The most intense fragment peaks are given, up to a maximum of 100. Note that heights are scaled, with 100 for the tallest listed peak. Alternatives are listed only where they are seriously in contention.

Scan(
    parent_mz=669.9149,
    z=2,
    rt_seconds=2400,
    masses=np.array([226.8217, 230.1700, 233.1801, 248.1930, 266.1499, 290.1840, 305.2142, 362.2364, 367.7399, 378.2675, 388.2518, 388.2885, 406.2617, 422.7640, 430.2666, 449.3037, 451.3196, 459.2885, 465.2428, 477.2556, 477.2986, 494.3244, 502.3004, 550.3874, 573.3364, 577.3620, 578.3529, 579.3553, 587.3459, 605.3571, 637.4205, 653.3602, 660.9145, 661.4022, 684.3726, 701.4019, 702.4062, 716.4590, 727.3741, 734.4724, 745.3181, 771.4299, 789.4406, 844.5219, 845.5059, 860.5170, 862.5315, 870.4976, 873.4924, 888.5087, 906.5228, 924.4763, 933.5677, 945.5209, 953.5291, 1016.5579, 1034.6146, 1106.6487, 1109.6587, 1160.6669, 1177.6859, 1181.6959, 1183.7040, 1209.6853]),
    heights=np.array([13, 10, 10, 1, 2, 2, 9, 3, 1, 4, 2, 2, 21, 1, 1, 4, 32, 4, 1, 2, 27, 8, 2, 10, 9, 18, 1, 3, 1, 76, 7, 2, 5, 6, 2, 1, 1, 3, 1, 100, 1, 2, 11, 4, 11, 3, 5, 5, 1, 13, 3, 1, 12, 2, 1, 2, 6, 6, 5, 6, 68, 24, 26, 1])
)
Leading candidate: [TMTpro]-TAQPSVK[TMTpro]
Certainty: confident, 99%
Modifications: a TMTpro tag on the N-terminus and a TMTpro tag on K7 | Elemental formula: C47[13C]14H105N11[15N]4O17 | Explained intensity: 63% | Cleavages seen: 6 of 6 | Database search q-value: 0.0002 | Protein match: Uncharacterized protein (Bd0150, Q6MRD7) | Measured neutral mass: 1337.815 Da | Residues whose order the peaks leave open: none
Fragment assignments: 305.2142 is whole tag | 367.7399 is y(4)^2+ | 378.2675 is a(1) | 406.2617 is b(1) | 422.7640 is y(5)-H2O^2+ | 449.3037 is a(2) | 451.3196 is y(1) | 459.2885 is b(2)-H2O | 477.2986 is b(2) | 550.3874 is y(2) | 577.3620 is a(3) | 587.3459 is b(3)-H2O | 605.3571 is b(3) | 637.4205 is y(3) | 660.9145 is precursor-H2O^2+ | 661.4022 is precursor-NH3^2+ | 702.4062 is b(4) | 716.4590 is y(4)-H2O | 734.4724 is y(4) | 771.4299 is b(5)-H2O | 789.4406 is b(5) | 844.5219 is y(5)-H2O | 845.5059 is y(5)-NH3 | 860.5170 is a(6) | 862.5315 is y(5) | 870.4976 is b(6)-H2O | 888.5087 is b(6) | 933.5677 is y(6)

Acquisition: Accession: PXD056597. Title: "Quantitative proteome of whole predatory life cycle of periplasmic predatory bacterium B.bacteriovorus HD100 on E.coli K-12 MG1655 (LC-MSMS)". Sample source (organism): Bdellovibrio bacteriovorus HD100. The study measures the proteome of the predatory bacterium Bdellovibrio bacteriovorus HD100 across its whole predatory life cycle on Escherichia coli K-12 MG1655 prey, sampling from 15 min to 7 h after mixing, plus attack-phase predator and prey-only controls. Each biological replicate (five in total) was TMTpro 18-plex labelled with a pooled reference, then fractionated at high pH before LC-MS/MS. The sample: strain: HD100 and K-12 MG1655; material: cell pellet; genotype: wild type; medium: Ca/HEPES buffer. Proteolytic enzyme: trypsin. The spectra were recorded on Orbitrap Fusion Lumos.